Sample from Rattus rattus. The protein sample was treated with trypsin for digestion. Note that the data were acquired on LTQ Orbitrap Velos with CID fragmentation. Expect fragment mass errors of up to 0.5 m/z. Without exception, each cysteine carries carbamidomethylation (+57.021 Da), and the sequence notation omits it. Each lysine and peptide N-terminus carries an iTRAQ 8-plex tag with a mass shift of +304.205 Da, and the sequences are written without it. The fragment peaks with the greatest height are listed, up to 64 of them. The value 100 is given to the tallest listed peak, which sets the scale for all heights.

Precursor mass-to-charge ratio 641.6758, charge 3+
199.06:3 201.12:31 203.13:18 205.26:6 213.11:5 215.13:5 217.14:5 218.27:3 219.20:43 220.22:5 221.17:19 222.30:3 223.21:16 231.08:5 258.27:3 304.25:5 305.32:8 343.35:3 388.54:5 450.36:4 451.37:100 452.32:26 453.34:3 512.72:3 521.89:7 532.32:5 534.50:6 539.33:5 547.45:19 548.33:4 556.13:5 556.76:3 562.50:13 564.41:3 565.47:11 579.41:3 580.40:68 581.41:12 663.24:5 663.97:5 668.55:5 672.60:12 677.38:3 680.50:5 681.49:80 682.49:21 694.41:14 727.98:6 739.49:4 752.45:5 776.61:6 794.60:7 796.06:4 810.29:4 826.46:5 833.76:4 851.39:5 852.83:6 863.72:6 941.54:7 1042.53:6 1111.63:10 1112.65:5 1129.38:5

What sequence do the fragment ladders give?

With a charge of 3+, the precursor at m/z 641.6758 amounts to 1922.006 Da as a neutral molecule.

With water plus a proton (19.018) as the starting point, the y ladder from the C-terminus reads:
y1 451.37: +432.35 = K(+304.21)
y2 580.40: +129.03 = E
y3 681.49: +101.09 = T
y4 794.60: +113.11 = L/I
Gap from the last y ion to MH+: 1128.41 = a stretch that the mass alone does not identify

b series from the N-terminal end, starting value H+ (1.007):
b2 539.33: +538.32 = possibly A + Y, or F + S, or H + P, or M(+15.99) + S, after taking off the terminal +304.21
b3 668.55: +129.22 = E
b4 739.49: +70.94 = A
b5 826.46: +86.97 = S
b6 941.54: +115.08 = D
b7 1042.53: +100.99 = T

From b 1042.53, y 794.60 and the neutral mass: 86.89 = S

Putting the steps together: {538.32}EASDTSLTEK. This is not a full sequence. L stands for leucine or isoleucine, which have the same mass.

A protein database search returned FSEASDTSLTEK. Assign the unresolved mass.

538.32 = [+304.2054]-FS (calculated 538.306)
Whole peptide: calculated 1922.009 Da, measured 1922.006.

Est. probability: 99%
Fragment ions: 451.37 (y1 +K); 580.40 (y2 +E); 681.49 (y3 +T); 794.60 (y4 +L); 539.33 (b2 +FS); 668.55 (b3 +E); 739.49 (b4 +A); 826.46 (b5 +S); 941.54 (b6 +D); 1042.53 (b7 +T); 521.89 (b7(2+)); 565.47 (b8(2+) +S); 672.60 (b10(2+) +LT); 776.61 (y4-H2O); 1111.63 (b8-H2O); 581.41 (y2+i); 682.49 (y3+i); 1112.65 (b8-H2O+i)